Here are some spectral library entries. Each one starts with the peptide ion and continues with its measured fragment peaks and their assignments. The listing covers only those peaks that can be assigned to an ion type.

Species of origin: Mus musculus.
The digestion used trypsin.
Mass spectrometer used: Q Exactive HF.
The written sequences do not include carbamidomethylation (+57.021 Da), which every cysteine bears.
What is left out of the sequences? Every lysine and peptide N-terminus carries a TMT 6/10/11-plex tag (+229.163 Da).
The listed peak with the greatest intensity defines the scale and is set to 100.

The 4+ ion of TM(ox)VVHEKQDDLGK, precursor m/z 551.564
mass=230.170;height=100.0 intact tag,
mass=331.218;height=8.7 b1,
mass=376.276;height=20.3 y1,
mass=414.255;height=14.2 b2-CH4SO,
mass=433.297;height=38.8 y2,
mass=464.271;height=10.1 y8 3+,
mass=478.253;height=17.0 b2,
mass=513.324;height=28.1 b3-CH4SO,
mass=546.381;height=16.5 y3,
mass=549.327;height=8.7 a3,
mass=577.322;height=12.9 b3,
mass=612.392;height=24.0 b4-CH4SO,
mass=631.380;height=8.4 y7 2+,
mass=661.408;height=8.5 y4,
mass=695.901;height=7.6 y8 2+,
mass=776.436;height=5.7 y5
Probability correct: 0.99

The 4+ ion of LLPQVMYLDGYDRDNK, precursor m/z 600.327
mass=136.076;height=64.7 imm Y,
mass=226.119;height=15.7 internal PQ,
mass=230.170;height=94.8 intact tag,
mass=315.259;height=13.2 a1,
mass=343.254;height=46.3 b1,
mass=376.276;height=27.8 y1,
mass=381.226;height=9.7 y4 2+,
mass=456.338;height=100.0 b2,
mass=473.291;height=4.2 y2-NH3,
mass=490.319;height=19.1 y2,
mass=548.783;height=48.3 y7 2+,
mass=606.296;height=13.2 y8 2+,
mass=653.454;height=10.1 a4,
mass=662.838;height=11.7 y9 2+,
mass=681.450;height=41.8 b4,
mass=744.369;height=9.3 y10 2+,
mass=752.523;height=4.7 a5,
mass=780.517;height=17.9 b5
Probability correct: 0.99

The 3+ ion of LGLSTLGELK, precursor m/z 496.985
mass=187.071;height=7.9 internal GE,
mass=230.170;height=60.2 intact tag,
mass=315.259;height=7.0 a1,
mass=343.254;height=20.7 b1,
mass=376.276;height=100.0 y1,
mass=400.276;height=50.8 b2,
mass=485.365;height=22.0 a3,
mass=489.360;height=56.1 y2,
mass=513.360;height=31.7 b3,
mass=572.397;height=7.2 a4,
mass=582.381;height=30.3 b4-H2O,
mass=600.392;height=42.4 b4,
mass=673.444;height=23.1 a5,
mass=675.423;height=35.8 y4,
mass=683.429;height=18.0 b5-H2O,
mass=701.440;height=40.7 b5
Probability correct: 0.99